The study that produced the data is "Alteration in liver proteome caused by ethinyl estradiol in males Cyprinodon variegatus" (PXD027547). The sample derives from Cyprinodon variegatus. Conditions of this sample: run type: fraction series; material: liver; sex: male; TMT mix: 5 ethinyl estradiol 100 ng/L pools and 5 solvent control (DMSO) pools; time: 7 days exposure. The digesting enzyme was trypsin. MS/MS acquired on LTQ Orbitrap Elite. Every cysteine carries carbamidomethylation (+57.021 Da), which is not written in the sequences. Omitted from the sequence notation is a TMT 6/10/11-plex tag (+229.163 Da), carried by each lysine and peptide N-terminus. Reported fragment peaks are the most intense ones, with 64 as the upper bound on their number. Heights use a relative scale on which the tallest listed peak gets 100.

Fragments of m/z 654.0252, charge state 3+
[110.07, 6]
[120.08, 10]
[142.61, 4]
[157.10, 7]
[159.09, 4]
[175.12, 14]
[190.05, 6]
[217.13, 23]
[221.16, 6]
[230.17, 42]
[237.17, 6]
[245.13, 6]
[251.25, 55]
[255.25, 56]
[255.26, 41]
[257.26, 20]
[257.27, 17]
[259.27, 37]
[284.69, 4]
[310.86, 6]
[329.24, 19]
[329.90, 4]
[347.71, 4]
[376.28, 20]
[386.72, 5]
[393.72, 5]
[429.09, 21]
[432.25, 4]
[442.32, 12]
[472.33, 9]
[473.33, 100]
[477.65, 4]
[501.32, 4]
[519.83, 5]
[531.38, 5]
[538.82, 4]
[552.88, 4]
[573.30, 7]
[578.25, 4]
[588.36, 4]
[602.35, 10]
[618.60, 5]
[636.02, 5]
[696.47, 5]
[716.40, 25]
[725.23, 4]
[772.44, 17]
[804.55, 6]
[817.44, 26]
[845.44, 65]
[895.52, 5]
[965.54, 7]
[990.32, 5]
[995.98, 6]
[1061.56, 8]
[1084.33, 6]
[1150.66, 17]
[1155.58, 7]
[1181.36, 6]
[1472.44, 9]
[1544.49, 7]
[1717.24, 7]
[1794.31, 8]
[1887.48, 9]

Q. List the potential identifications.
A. VLCGGEPFVPSDPK - 99%

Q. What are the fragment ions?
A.
120.08	F immonium
230.17	cleaved tag
237.17	y2^2
329.24	b1
376.28	y1
386.72	y5^2
442.32	b2
473.33	y2
588.36	y3
602.35	b3
716.40	b5
772.44	y5
817.44	a6
845.44	b6